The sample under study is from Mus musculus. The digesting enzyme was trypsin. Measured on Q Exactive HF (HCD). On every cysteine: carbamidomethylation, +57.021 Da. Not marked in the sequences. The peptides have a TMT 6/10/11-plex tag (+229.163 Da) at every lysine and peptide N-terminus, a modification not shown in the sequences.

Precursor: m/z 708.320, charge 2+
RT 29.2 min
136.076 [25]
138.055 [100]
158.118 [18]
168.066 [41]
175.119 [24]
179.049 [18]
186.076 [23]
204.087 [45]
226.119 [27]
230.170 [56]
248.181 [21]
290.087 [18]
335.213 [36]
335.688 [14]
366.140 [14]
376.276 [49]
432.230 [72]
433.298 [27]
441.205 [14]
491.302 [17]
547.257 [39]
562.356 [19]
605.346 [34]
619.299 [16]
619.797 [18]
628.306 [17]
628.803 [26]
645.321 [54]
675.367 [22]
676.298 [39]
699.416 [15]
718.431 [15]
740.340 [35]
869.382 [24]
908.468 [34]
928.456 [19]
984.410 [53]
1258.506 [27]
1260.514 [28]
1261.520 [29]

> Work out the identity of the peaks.
179.05 y1 +C; 740.34 y5; 869.38 y6 +E; 984.41 y7 +D; 432.23 b2 +SD; 547.26 b3 +D; 676.30 b4 +E; 619.30 b8++; 928.46 b6-NH3; 136.08 immonium Y; 230.17 intact tag; 619.80 b8++ 13C

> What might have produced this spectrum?
1) SDDEIRYEC: 0.98

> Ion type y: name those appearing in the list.
y1, y5, y6 and y7.